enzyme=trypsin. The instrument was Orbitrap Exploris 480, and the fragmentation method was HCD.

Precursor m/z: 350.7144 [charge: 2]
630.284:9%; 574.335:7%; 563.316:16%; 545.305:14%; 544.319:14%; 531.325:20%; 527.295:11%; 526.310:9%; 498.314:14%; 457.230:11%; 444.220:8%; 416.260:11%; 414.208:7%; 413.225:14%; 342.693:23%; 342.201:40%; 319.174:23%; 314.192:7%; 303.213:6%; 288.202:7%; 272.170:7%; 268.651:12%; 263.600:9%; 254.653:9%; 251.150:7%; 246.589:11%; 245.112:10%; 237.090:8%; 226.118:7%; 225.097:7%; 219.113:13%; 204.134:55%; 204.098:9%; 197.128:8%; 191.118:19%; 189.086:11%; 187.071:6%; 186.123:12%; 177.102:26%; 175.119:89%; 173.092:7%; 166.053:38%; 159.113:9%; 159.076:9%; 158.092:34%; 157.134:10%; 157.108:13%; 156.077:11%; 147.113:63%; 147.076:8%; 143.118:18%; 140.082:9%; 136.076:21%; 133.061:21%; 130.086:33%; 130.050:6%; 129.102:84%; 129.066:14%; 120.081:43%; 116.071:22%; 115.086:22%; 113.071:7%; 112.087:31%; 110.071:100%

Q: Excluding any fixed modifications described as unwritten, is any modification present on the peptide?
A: No.

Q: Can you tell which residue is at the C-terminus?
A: R = arginine.

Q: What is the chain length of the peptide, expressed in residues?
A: Peptide length = 7 residues.

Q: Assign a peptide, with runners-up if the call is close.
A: RGAGALR, probable

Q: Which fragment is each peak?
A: 112.09: immonium R-NH3; 157.11: y1-H2O; 158.09: y1-NH3; 175.12: y1; 254.65: b6-H2O(2+); 288.20: y2; 342.20: parent-NH3(2+); 413.23: b5; 416.26: y4; 498.31: a6; 526.31: b6; 527.30: y6-NH3; 544.32: y6